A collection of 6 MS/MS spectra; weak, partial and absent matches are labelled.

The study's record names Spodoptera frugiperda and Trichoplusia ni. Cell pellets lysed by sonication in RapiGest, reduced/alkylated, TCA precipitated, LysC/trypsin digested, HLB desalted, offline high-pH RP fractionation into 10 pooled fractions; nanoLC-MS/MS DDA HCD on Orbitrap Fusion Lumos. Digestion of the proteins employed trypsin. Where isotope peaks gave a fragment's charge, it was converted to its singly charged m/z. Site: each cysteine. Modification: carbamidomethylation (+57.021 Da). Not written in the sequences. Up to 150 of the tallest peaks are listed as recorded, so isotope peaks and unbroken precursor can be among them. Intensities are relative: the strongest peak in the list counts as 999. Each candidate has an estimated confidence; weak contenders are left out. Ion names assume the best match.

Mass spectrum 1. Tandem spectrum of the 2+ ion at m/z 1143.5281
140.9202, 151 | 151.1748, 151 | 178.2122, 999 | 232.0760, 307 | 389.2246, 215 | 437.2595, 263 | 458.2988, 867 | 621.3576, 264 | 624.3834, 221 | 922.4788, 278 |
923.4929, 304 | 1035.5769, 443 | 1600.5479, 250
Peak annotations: 232.0760: b2 | 458.2988: y4 | 621.3576: y5 | 1035.5769: y9
Best candidate: ACETMDGCLNVLATEYPTIK
Match confidence: very likely, 90%
Alternatives: nothing close
Mods: only the fixed ones | Precursor mass error: +1.7 ppm | Protein: Phosducin-like protein (LOC113507826, A0A7E5X070) | Organism: Trichoplusia ni

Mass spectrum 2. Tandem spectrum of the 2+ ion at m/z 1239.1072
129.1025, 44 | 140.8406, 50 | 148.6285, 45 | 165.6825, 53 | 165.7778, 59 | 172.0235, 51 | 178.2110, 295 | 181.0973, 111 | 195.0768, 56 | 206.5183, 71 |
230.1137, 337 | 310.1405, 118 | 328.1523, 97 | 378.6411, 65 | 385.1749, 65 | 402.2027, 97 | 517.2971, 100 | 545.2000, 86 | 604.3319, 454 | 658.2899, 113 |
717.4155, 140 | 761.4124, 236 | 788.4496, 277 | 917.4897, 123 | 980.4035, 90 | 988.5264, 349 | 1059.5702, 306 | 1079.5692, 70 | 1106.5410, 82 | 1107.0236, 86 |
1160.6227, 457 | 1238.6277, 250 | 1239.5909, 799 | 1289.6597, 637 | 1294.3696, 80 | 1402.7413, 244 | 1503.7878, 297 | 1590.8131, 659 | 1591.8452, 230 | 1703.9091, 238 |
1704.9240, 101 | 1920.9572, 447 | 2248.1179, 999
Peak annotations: 129.1025: y1-H2O | 230.1137: b2 | 310.1405: b3-NH3 | 328.1523: internal PTE | 385.1749: internal PTEG | 517.2971: y4 | 545.2000: internal PTEGC | 604.3319: y5 | 658.2899: internal PTEGCL | 717.4155: y6 | 788.4496: y7 | 917.4897: y8 | 988.5264: y9 | 1059.5702: y10 | 1160.6227: y11 | 1289.6597: y12 | 1402.7413: y13 | 1503.7878: y14 | 1590.8131: y15 | 1703.9091: y16 | 1704.9240: y16 M+1 | 1920.9572: y18 | 2248.1179: y21
Best candidate: TQPTEGCLSTLETAAEALSQLEK
Match confidence: near certain, 99%
Alternatives: nothing close
Mods: only the fixed ones | Precursor mass error: -0.2 ppm | Protein: tRNA-uridine aminocarboxypropyltransferase (LOC113503481, A0A7E5WKG6) | Organism: Trichoplusia ni

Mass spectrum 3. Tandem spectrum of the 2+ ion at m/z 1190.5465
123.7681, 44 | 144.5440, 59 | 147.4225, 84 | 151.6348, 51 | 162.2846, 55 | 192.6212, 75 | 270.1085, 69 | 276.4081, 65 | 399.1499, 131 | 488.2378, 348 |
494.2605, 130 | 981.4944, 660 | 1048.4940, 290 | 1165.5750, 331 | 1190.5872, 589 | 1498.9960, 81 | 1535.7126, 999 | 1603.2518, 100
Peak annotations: 270.1085: internal PGD | 399.1499: internal EPGD | 488.2378: y4 | 494.2605: internal PPLAD | 981.4944: y9 | 1165.5750: y11 | 1535.7126: y15
Best candidate: FAEPGDEVPSDAPSPPLADPEDK
Match confidence: toss-up, 60%
Alternatives: nothing close

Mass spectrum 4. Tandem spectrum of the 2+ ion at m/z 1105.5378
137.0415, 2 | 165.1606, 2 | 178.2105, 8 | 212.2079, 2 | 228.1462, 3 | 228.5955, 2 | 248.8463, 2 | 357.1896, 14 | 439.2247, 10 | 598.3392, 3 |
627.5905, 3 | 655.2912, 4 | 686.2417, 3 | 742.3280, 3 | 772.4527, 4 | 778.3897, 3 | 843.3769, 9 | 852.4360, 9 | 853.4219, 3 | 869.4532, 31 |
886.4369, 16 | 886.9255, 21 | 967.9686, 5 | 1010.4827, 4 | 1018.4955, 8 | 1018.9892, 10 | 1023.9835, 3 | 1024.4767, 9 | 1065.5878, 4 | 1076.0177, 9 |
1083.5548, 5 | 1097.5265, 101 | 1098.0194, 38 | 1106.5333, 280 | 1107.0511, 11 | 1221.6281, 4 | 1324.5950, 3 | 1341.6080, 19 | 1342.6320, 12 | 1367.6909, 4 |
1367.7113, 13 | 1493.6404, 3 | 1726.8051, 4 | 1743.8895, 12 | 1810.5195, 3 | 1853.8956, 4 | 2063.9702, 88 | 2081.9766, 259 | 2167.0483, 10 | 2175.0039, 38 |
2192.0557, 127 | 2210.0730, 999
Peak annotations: 228.1462: b2 | 357.1896: b3 | 439.2247: y3 | 598.3392: b5 | 655.2912: y5 | 742.3280: y6 | 778.3897: b13^2 | 843.3769: y7 | 852.4360: b7-NH3 | 869.4532: b7 | 886.4369: b15^2 | 967.9686: b16^2 | 1018.4955: y17-H2O^2 | 1018.9892: y17-H2O^2 M+1 | 1023.9835: b17-NH3^2 | 1221.6281: b10-NH3 | 1324.5950: y11-NH3 | 1341.6080: y11 | 1367.7113: b11 | 1853.8956: y15 | 2063.9702: b17 | 2210.0730: parent
Best candidate: RAEQIRDQIQETSSEYEK
Match confidence: very likely, 90%
Alternatives: nothing close
Mods: none | Precursor mass error: -0.0 ppm

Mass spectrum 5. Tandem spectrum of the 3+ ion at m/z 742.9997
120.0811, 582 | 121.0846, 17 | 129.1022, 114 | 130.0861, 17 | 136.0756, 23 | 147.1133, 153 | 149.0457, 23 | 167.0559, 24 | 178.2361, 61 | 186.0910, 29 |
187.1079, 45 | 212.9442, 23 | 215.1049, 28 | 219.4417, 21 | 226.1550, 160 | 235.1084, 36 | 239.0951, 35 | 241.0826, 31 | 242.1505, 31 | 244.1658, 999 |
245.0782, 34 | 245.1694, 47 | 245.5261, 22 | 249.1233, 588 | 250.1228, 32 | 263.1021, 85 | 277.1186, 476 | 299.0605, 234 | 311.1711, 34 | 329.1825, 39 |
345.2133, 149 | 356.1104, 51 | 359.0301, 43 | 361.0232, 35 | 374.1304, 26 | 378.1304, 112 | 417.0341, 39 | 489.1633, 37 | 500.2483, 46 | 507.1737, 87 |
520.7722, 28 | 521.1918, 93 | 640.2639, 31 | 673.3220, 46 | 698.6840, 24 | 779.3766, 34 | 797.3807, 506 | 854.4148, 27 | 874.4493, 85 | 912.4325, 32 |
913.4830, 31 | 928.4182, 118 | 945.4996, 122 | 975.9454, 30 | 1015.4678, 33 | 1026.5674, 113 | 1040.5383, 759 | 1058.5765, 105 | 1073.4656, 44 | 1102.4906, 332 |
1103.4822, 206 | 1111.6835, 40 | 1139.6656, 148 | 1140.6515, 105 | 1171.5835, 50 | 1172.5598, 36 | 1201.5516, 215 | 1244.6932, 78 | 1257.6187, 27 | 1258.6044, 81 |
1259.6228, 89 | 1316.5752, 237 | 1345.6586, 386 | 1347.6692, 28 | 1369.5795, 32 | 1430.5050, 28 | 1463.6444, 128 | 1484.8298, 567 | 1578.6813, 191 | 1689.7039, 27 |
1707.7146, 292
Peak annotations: 120.0811: imm F | 121.0846: imm F M+1 | 129.1022: y1-H2O | 130.0861: y1-NH3 | 147.1133: y1 | 187.1079: internal VS | 215.1049: internal DV | 226.1550: y2-H2O | 235.1084: internal DF-CO | 244.1658: y2 | 245.0782: internal ED | 245.1694: y2 M+1 | 249.1233: a2 | 263.1021: internal DF | 277.1186: b2 | 378.1304: internal DFD | 500.2483: internal LRDD | 507.1737: internal EDFD | 520.7722: y9^2 | 521.1918: b4 | 673.3220: y12^2 | 975.9454: y17^2 | 1040.5383: y9 | 1171.5835: y10 | 1258.6044: y11 | 1345.6586: y12
Best candidate: FEEDFDVSSMPAELRDDPK
Match confidence: very likely, 90%
Alternatives: nothing close
Mods: none | Precursor mass error: -0.6 ppm | Protein: Trimethylguanosine synthase (LOC113497567, A0A7E5VXW6) | Organism: Trichoplusia ni

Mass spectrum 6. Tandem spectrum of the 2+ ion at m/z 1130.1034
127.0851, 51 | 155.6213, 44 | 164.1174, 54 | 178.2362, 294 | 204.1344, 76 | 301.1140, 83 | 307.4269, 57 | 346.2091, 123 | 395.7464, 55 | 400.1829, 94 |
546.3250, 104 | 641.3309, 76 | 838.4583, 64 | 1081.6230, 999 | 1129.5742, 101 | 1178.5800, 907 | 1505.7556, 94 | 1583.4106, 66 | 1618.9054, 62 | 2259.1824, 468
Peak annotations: 204.1344: y2 | 301.1140: b3 | 346.2091: y4 | 400.1829: b4 | 546.3250: y6 | 641.3309: b6 | 1081.6230: y11 | 1178.5800: b11
Best candidate: ANDVQLLTHADPPDLLSIAAGK
Match confidence: very likely, 90%
Alternatives: nothing close
Mods: none | Precursor mass error: +0.7 ppm | Protein: GCS light chain (LOC113494198, A0A7E5VIQ1) | Organism: Trichoplusia ni